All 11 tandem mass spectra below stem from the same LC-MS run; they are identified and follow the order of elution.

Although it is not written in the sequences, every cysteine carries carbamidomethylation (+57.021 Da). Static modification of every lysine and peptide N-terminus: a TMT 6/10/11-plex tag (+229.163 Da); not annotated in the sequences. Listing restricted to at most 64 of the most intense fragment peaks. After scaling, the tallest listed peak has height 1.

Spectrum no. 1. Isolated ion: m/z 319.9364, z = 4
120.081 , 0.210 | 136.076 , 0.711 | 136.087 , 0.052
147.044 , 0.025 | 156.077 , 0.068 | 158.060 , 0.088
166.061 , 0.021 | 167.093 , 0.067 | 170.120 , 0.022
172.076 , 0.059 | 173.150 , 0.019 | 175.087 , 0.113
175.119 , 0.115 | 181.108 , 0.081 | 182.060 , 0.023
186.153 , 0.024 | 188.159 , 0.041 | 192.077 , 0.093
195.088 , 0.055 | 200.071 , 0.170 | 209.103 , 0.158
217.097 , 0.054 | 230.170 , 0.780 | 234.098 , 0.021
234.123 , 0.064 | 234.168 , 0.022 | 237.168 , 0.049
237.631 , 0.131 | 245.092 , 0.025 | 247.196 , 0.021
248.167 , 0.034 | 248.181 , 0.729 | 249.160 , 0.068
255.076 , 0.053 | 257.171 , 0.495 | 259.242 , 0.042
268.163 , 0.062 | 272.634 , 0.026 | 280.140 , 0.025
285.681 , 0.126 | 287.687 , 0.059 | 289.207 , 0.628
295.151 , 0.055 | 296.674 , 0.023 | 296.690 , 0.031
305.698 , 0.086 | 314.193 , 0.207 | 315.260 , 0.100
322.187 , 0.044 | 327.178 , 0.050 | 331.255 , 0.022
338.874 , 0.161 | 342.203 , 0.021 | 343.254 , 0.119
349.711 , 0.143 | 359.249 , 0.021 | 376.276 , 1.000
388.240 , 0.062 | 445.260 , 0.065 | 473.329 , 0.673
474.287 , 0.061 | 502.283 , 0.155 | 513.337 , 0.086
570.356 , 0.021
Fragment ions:
376.276 → y1 +K
513.337 → y2 +H
257.171 → y2++
570.356 → y3 +G
285.681 → y3++
314.193 → y4++ +G
349.711 → y5++ +A
359.249 → y1-NH3
120.081 → immonium F
230.170 → cleaved tag
Peptide candidates:
1. NFSAGGHK as its M+1 isotope, probability 99%
PTMs: only the fixed ones; Elemental formula: C51[13C]8H92N14[15N]2O15; Cleavages seen: 5 of 7; Organism: Homo sapiens

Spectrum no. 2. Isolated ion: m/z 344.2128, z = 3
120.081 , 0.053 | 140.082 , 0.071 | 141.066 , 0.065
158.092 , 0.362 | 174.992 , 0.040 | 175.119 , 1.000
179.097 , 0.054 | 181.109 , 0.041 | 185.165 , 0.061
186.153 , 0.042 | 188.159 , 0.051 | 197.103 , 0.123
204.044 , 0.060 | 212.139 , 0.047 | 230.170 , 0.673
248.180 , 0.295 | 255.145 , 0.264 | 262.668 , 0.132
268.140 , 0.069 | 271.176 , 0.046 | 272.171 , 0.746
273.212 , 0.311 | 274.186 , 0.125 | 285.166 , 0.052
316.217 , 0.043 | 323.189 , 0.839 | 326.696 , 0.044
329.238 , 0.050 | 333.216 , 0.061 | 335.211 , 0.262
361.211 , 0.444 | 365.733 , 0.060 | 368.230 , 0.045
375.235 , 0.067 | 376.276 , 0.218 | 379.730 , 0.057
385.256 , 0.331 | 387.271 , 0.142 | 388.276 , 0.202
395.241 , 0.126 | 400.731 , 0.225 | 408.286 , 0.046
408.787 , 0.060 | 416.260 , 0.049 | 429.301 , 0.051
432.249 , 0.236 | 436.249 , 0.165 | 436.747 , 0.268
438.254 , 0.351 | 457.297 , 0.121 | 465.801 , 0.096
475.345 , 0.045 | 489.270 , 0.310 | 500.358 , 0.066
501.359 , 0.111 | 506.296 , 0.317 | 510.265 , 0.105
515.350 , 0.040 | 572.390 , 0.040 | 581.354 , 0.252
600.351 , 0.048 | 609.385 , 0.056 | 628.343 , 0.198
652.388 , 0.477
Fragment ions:
175.119 → y1 +R
272.171 → y2 +P
385.256 → y3 +L
335.211 → y6++ +AGR
361.211 → b1 +M
432.249 → b2 +A
489.270 → b3 +G
323.189 → b4++ +R
379.730 → b5++ +L
158.092 → y1-NH3
255.145 → y2-NH3
368.230 → y3-NH3
262.668 → y4-NH3++
581.354 → y5-NH3
652.388 → y6-NH3
326.696 → y6-NH3++
628.343 → b4-NH3
333.216 → a1
285.166 → internal AGR
230.170 → cleaved tag
Peptide candidates:
1. MAGRLPR as its M+1 isotope, probability 99%
PTMs: only the fixed ones; Elemental formula: C41[13C]4H81N14[15N]O10S; Cleavages seen: 6 of 6; Organism: Homo sapiens

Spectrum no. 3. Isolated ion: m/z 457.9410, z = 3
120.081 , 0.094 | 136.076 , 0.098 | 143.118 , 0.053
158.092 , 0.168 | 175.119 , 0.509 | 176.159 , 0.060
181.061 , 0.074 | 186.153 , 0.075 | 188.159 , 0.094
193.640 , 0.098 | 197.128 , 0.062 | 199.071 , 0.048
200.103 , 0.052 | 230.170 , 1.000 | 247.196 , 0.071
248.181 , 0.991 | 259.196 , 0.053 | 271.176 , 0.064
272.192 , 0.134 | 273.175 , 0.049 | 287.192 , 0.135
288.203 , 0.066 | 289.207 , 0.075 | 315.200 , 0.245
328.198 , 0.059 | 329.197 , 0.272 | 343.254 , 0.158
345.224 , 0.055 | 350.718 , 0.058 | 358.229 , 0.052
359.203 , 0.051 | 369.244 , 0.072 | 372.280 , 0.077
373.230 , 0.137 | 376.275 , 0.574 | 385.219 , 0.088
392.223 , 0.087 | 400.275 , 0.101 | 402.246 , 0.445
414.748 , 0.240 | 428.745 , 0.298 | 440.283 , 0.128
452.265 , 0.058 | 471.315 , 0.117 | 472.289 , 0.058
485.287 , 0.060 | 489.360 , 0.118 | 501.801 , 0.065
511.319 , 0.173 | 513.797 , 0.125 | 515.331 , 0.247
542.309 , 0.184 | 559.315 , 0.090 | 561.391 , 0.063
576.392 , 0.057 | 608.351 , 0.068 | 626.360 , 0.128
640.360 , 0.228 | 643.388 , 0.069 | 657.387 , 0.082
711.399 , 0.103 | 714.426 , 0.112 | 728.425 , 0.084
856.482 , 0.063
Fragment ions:
175.119 → y1 +R
288.203 → y2 +L
345.224 → y3 +G
402.246 → y4 +G
515.331 → y5 +L
643.388 → y6 +Q
714.426 → y7 +A
193.640 → b1++ +R
657.387 → b4 +AAE
329.197 → b4++
728.425 → b5 +A
856.482 → b6 +Q
428.745 → b6++
485.287 → b7++ +L
513.797 → b8++ +G
542.309 → b9++ +G
158.092 → y1-NH3
271.176 → y2-NH3
328.198 → y3-NH3
385.219 → y4-NH3
626.360 → y6-NH3
440.283 → b2-NH3
511.319 → b3-NH3
640.360 → b4-NH3
711.399 → b5-NH3
200.103 → internal AQ
230.170 → cleaved tag
Peptide candidates:
1. RAAEAQLGGLR as its M+1 isotope, probability 99%
PTMs: only the fixed ones; Elemental formula: C55[13C]4H104N19[15N]O17; Cleavages seen: 8 of 10; Organism: Homo sapiens

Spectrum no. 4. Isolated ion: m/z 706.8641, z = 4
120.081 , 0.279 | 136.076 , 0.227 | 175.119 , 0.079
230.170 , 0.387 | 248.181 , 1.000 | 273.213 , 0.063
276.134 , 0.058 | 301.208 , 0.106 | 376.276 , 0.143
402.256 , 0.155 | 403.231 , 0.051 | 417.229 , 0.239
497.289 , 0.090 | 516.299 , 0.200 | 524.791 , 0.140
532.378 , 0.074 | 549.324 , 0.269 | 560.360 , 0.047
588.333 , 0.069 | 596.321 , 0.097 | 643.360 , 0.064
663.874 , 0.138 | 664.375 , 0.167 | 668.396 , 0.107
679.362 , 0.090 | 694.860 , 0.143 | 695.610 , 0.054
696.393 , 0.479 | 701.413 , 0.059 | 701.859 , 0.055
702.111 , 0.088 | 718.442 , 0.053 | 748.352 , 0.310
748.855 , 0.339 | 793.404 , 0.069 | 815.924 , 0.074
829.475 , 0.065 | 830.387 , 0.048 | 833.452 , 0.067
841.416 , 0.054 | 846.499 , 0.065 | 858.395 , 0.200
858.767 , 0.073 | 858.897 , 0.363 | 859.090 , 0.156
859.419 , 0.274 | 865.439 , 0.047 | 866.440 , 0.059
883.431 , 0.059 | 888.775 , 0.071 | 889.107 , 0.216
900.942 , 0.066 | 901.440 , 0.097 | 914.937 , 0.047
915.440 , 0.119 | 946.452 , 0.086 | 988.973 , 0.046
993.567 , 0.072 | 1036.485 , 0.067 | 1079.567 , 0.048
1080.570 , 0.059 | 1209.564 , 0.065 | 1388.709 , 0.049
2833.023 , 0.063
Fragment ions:
376.276 → y1 +K
532.378 → y2 +R
524.791 → y6++
1388.709 → y9 +PQD
694.860 → y9++
866.440 → y12++ +TQN
946.452 → y13++ +C
402.256 → b2 +TA
549.324 → b3 +F
696.393 → b4 +F
833.452 → b5 +H
417.229 → b5++
668.396 → a4
702.111 → precursor-H2O++++
120.081 → immonium F
230.170 → cleaved tag
Peptide candidates:
1. TAFFHVCTQNPQDSQWDRK as its M+1 isotope, probability 90%
PTMs: only the fixed ones; Elemental formula: C119[13C]8H189N33[15N]2O36S; Cleavages seen: 10 of 18; Organism: Homo sapiens

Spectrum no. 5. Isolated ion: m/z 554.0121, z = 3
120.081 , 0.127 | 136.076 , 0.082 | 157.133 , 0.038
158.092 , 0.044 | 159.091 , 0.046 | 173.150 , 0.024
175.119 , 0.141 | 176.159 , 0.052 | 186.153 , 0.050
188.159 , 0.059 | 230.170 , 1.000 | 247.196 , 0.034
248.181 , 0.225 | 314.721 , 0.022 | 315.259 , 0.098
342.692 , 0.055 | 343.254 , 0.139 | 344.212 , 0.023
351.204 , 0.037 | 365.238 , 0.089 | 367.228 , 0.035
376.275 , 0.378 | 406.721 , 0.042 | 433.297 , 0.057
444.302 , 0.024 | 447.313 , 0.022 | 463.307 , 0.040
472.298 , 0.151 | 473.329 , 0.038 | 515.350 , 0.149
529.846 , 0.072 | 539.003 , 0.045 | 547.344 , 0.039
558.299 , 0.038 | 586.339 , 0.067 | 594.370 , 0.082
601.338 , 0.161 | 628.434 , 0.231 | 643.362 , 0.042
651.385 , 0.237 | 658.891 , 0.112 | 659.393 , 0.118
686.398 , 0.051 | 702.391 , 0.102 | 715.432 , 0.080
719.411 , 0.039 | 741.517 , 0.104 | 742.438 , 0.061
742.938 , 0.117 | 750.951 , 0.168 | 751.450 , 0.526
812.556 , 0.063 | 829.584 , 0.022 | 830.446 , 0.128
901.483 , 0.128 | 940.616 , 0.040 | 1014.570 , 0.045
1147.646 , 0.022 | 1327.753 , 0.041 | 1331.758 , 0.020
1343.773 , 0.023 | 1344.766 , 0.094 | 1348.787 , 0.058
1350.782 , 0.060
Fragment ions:
376.275 → y1 +K
829.584 → y5
529.846 → y7++ +TQ
594.370 → y8++ +E
658.891 → y9++ +E
343.254 → b1 +L
472.298 → b2 +E
601.338 → b3 +E
702.391 → b4 +T
830.446 → b5 +Q
901.483 → b6 +A
1014.570 → b7 +L
515.350 → y2-NH3
628.434 → y3-NH3
314.721 → y3-NH3++
741.517 → y4-NH3
812.556 → y5-NH3
940.616 → y6-NH3
315.259 → a1
444.302 → a2
230.170 → cleaved tag
659.393 → y9++ iso1
Peptide candidates:
1. LEETQALLRK as its M+1 isotope, probability 99%
PTMs: only the fixed ones; Elemental formula: C68[13C]8H133N17[15N]2O21; Cleavages seen: 8 of 9; Organism: Homo sapiens

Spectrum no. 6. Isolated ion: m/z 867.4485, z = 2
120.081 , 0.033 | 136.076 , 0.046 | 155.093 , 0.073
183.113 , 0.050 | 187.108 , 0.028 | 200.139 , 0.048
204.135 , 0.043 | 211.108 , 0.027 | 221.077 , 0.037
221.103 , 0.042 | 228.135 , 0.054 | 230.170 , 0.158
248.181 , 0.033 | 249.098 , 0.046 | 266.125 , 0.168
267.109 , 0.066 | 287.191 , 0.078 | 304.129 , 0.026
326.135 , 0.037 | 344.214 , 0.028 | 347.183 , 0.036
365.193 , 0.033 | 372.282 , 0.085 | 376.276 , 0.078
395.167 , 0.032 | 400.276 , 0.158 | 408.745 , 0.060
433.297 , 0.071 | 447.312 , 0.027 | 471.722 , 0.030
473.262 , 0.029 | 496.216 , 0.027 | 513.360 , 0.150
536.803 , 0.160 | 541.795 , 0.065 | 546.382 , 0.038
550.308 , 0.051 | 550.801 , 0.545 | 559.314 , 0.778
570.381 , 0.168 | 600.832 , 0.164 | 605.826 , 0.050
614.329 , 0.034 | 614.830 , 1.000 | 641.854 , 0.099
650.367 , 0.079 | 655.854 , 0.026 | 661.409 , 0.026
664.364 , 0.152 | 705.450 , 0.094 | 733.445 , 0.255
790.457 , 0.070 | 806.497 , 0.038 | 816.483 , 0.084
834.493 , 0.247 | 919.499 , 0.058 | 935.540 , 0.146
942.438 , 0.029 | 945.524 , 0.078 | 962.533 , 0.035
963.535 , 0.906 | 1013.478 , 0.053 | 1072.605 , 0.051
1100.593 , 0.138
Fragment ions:
221.077 → y2 +SD
287.191 → b1 +G
400.276 → b2 +I
513.360 → b3 +L
570.381 → b4 +G
733.445 → b5 +Y
834.493 → b6 +T
963.535 → b7 +E
1100.593 → b8 +H
550.801 → b8++
614.830 → b9++ +Q
664.364 → b10++ +V
816.483 → b6-H2O
945.524 → b7-H2O
541.795 → b8-H2O++
605.826 → b9-H2O++
655.854 → b10-NH3++
372.282 → a2
705.450 → a5
806.497 → a6
935.540 → a7
1072.605 → a8
187.108 → internal VS
200.139 → internal QV-CO
228.135 → internal QV
249.098 → internal EH-H2O
266.125 → internal HQ
267.109 → internal EH
365.193 → internal HQV
395.167 → internal EHQ
496.216 → internal TEHQ
136.076 → immonium Y
230.170 → cleaved tag
Peptide candidates:
1. GILGYTEHQVVSSD, probability 99%
PTMs: only the fixed ones; Elemental formula: C73[13C]4H121N18[15N]O26; Cleavages seen: 11 of 13; Organism: Homo sapiens; Termini: one end was not made by the enzyme

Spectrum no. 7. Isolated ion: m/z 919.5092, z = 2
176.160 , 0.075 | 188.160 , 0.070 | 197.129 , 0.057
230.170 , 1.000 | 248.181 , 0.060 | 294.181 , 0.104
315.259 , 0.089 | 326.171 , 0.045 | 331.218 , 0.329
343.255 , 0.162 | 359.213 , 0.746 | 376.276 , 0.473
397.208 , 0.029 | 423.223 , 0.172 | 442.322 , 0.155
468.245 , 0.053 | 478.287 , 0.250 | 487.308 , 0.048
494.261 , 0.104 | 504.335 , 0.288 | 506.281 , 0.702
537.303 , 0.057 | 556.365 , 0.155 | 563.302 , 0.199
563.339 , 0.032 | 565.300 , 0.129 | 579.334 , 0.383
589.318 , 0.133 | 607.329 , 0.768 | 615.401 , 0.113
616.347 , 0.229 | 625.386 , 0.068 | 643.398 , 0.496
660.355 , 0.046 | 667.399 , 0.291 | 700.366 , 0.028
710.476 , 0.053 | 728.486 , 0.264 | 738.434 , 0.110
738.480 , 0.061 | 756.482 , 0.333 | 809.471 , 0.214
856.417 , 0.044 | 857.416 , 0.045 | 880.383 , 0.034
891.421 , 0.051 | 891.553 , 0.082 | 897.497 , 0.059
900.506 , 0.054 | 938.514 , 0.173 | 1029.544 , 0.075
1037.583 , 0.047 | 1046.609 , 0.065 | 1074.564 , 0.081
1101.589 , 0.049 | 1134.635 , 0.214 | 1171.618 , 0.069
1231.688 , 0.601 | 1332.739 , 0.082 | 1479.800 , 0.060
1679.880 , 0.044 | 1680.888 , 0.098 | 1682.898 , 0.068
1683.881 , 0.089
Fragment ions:
376.276 → y1 +K
504.335 → y2 +Q
667.399 → y3 +Y
738.434 → y4 +A
809.471 → y5 +A
938.514 → y6 +Q(deam)
1037.583 → y7 +V
1134.635 → y8 +P
1231.688 → y9 +P
616.347 → y9++
1332.739 → y10 +T
1479.800 → y11 +F
359.213 → b1 +E
506.281 → b2 +F
607.329 → b3 +T
900.506 → b6 +PPV
1029.544 → b7 +Q(deam)
1171.618 → b9 +AA
487.308 → y2-NH3
589.318 → b3-H2O
331.218 → a1
478.287 → a2
579.334 → a3
197.129 → internal PV
294.181 → internal PPV
326.171 → internal PVQ(deam)
397.208 → internal PVQ(deam)A
423.223 → internal PPVQ(deam)
468.245 → internal PVQ(deam)AA
494.261 → internal PPVQ(deam)A
565.300 → internal PPVQ(deam)AA
230.170 → cleaved tag
Peptide candidates:
1. EFTPPVQ(deam)AAYQK, probability 99%
PTMs: deamidation on Q7; Elemental formula: C80[13C]8H134N16[15N]2O24; Cleavages seen: 11 of 11; Organism: Homo sapiens

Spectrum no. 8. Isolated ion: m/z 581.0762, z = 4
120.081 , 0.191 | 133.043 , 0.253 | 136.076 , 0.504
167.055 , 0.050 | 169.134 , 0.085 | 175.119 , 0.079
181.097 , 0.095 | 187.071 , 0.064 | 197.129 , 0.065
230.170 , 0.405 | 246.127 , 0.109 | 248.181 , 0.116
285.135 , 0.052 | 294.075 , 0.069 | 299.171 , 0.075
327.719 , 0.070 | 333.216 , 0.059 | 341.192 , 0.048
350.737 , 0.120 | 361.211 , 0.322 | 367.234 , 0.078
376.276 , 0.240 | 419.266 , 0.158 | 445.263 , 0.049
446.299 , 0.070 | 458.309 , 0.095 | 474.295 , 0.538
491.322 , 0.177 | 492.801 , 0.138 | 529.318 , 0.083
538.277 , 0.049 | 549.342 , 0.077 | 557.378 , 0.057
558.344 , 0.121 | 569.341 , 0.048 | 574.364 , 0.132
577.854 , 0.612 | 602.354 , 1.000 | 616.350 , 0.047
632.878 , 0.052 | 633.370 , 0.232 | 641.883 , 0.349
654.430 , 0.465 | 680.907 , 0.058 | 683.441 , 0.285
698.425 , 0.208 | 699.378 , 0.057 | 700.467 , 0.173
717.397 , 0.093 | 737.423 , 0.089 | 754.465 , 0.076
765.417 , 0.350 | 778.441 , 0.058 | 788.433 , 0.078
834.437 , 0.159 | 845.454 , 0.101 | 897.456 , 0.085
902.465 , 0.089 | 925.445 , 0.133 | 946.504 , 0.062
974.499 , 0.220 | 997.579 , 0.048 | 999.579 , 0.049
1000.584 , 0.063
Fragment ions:
376.276 → y1 +K
700.467 → y4 +PAR
350.737 → y4++
419.266 → y5++ +H
492.801 → y6++ +F
549.342 → y7++ +L
577.854 → y8++ +G
641.883 → y9++ +Q
698.425 → y10++ +L
778.441 → y11++ +C
361.211 → b1 +M
474.295 → b2 +L
602.354 → b3 +Q
765.417 → b4 +Y
925.445 → b5 +C
683.441 → y4-NH3
569.341 → y8-NH3++
633.370 → y9-NH3++
333.216 → a1
446.299 → a2
574.364 → a3
737.423 → a4
897.456 → a5
285.135 → internal FH
299.171 → internal LQG
120.081 → immonium F
133.043 → immonium C(cam)
136.076 → immonium Y
230.170 → cleaved tag
Peptide candidates:
1. MLQYCLQGLFHPARK as its M+1 isotope, probability 99%
PTMs: only the fixed ones; Elemental formula: C100[13C]8H172N26[15N]2O24S2; Cleavages seen: 12 of 14; Organism: Homo sapiens

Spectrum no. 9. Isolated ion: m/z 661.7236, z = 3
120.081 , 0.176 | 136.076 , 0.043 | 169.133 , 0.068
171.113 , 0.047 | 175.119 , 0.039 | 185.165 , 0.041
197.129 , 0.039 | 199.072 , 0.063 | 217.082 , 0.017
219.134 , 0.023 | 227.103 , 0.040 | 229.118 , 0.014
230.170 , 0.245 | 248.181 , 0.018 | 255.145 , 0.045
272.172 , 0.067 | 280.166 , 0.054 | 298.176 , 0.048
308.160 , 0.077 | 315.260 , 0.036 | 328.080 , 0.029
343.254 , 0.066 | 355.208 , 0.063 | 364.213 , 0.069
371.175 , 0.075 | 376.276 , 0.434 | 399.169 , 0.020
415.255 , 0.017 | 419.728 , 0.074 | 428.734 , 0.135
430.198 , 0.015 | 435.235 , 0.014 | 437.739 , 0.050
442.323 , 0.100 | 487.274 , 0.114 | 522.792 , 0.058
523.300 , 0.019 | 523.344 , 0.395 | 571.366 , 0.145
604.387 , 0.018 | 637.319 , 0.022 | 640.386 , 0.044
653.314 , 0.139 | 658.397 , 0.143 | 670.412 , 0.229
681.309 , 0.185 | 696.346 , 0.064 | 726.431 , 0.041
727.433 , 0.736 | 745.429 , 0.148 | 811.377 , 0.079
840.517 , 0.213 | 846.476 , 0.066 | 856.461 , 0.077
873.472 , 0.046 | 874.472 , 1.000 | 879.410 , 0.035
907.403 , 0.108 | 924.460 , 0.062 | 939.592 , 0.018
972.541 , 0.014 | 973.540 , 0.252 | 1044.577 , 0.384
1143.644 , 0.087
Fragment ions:
376.276 → y1 +K
523.344 → y2 +F
670.412 → y3 +F
727.433 → y4 +G
840.517 → y5 +I
939.592 → y6 +V
343.254 → b1 +L
442.323 → b2 +V
571.366 → b3 +E
658.397 → b4 +S
745.429 → b5 +S
874.472 → b6 +E
973.540 → b7 +V
1044.577 → b8 +A
1143.644 → b9 +V
640.386 → b4-H2O
856.461 → b6-H2O
315.260 → a1
846.476 → a6
171.113 → internal VA
199.072 → internal ES-H2O
217.082 → internal ES
229.118 → internal VE
120.081 → immonium F
230.170 → cleaved tag
Peptide candidates:
1. LVESSEVAVIGFFK, probability 99%
PTMs: only the fixed ones; Elemental formula: C88[13C]8H153N17[15N]2O25; Cleavages seen: 13 of 13; Organism: Homo sapiens; Termini: one end was not made by the enzyme

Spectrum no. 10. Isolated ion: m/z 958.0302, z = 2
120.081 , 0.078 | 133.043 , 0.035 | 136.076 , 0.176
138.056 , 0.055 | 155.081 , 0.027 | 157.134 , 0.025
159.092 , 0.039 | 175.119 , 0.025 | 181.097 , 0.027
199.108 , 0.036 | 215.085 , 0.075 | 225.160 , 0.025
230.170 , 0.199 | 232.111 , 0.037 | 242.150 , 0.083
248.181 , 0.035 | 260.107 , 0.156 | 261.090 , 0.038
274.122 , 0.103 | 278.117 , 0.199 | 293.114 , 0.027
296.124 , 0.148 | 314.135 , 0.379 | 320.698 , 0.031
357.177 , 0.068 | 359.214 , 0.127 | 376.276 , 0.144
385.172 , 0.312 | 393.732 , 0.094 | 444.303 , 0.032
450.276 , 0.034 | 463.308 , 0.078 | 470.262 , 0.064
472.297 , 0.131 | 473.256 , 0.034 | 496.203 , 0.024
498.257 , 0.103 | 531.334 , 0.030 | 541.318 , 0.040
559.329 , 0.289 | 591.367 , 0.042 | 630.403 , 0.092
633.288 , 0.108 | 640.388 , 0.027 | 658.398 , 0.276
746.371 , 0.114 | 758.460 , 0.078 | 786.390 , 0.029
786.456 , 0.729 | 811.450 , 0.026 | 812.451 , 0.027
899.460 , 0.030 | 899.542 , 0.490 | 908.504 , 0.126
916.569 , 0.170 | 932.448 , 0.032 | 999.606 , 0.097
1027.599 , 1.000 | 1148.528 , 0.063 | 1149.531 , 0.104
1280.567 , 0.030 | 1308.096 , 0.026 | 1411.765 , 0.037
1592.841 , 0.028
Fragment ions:
278.117 → y2 +CV
359.214 → b1 +E
472.297 → b2 +L
559.329 → b3 +S
658.398 → b4 +V
786.456 → b5 +Q
899.542 → b6 +L
1027.599 → b7 +Q
1411.765 → b11
260.107 → y2-H2O
541.318 → b3-H2O
640.388 → b4-H2O
444.303 → a2
531.334 → a3
630.403 → a4
758.460 → a5
999.606 → a7
181.097 → internal PT-H2O
199.108 → internal PT
242.150 → internal QL
274.122 → internal LC
296.124 → internal PTD-H2O
314.135 → internal PTD
385.172 → internal PTDA
498.257 → internal PTDAL
133.043 → immonium C(cam)
230.170 → cleaved tag
Peptide candidates:
1. ELSVQLQPTDALLCV, probability 90%
PTMs: only the fixed ones; Elemental formula: C81[13C]4H144N19[15N]O27S; Cleavages seen: 9 of 14; Organism: Homo sapiens; Termini: one end was not made by the enzyme

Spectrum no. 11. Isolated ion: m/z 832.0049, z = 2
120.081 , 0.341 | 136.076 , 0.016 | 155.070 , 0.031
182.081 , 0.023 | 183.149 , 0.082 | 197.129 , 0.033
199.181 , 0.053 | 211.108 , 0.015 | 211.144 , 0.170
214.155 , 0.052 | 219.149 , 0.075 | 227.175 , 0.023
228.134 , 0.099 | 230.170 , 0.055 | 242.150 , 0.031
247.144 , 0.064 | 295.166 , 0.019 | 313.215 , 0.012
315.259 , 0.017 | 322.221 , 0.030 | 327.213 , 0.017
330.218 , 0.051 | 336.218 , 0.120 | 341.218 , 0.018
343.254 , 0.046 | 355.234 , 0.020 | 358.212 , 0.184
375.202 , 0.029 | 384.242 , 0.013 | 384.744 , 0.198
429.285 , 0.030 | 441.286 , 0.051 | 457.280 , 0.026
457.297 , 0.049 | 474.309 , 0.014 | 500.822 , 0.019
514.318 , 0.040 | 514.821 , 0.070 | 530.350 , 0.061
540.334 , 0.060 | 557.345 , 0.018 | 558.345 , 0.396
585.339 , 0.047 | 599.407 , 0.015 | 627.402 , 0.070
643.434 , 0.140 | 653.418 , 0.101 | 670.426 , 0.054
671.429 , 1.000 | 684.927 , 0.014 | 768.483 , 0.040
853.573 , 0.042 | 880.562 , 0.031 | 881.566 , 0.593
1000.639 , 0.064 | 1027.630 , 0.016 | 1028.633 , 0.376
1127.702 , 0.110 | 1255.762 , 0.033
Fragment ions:
182.081 → y1 +Y
295.166 → y2 +L
343.254 → b1 +L
457.297 → b2 +N
558.345 → b3 +T
671.429 → b4 +I
768.483 → b5 +P
881.566 → b6 +L
1028.633 → b7 +F
1127.702 → b8 +V
1255.762 → b9 +Q
540.334 → b3-H2O
653.418 → b4-H2O
315.259 → a1
530.350 → a3
643.434 → a4
853.573 → a6
1000.639 → a7
183.149 → internal IP-CO
199.181 → internal LL-CO
211.144 → internal IP
214.155 → internal QL-CO
219.149 → internal FV-CO
227.175 → internal LL
228.134 → internal VQ
242.150 → internal QL
247.144 → internal FV
341.218 → internal VQL
355.234 → internal QLL
358.212 → internal PLF
375.202 → internal FVQ
457.280 → internal PLFV
585.339 → internal PLFVQ
120.081 → immonium F
136.076 → immonium Y
230.170 → cleaved tag
Peptide candidates:
1. LNTIPLFVQLLY, probability 99%
PTMs: only the fixed ones; Elemental formula: C79[13C]4H132N15[15N]O19; Cleavages seen: 11 of 11; Termini: one end was not made by the enzyme

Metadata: Biological source: Homo sapiens. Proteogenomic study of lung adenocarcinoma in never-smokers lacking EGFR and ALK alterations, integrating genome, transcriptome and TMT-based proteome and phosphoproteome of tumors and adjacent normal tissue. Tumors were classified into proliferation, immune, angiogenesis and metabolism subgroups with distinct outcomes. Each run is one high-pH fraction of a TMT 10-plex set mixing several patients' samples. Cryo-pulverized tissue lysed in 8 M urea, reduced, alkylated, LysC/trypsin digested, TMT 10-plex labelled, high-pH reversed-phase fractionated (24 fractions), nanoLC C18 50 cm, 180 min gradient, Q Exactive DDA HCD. Recorded for this sample: material: lung tissue; clinical group: never-smoker lung adenocarcinoma without EGFR or ALK alteration; extract: tryptic peptides, high-pH reversed-phase fraction, global proteome; fraction: 10. The peptides come from proteins digested with trypsin. Instrument: Q Exactive, HCD.